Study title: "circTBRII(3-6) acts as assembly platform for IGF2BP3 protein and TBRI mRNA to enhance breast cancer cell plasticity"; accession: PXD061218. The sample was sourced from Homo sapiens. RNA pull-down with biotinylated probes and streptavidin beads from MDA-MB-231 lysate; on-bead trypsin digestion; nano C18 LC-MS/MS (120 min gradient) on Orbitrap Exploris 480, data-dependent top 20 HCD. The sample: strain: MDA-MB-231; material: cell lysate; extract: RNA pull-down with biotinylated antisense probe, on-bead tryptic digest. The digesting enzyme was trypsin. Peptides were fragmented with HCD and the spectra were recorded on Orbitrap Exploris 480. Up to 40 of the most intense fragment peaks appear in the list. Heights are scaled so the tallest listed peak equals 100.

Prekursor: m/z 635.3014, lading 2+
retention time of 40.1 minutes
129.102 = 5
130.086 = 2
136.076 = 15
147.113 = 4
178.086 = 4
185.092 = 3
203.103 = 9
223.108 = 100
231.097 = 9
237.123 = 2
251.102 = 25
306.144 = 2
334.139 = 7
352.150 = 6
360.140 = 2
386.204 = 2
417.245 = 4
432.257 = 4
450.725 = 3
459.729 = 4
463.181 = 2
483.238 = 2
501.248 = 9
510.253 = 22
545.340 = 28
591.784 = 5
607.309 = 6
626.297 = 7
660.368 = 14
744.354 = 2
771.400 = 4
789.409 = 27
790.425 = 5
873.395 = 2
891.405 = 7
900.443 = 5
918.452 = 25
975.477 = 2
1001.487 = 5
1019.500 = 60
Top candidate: SYTEEDLREK [99%]
Calculated mass: 1268.5885 Da; Mass error: -0.2 ppm; Intensity explained: 91%; Cleavages seen: 8 of 9; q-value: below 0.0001; From protein: RNA-binding protein 45 (RBM45, Q8IUH3); Protein positions: 130-139; Taxon: Homo sapiens
Interpreted peaks:
223.11: a2+
1019.50: y8+
545.34: y4+
789.41: y6+
918.45: y7+
251.10: b2+
510.25: y8++
136.08: imm Y
660.37: y5+
203.10: int TE-CO
231.10: int TE
501.25: y8-H2O++
334.14: b3-H2O+
626.30: precursor-H2O++
352.15: b3+
129.10: y1-H2O+
591.78: y9++
1001.49: y8-H2O+
900.44: y7-H2O+
432.26: y3+
771.40: y6-H2O+
459.73: y7++
147.11: y1+
450.73: y7-H2O++
130.09: y1-NH3+
386.20: y6-H2O++
463.18: b4-H2O+
360.14: int TEE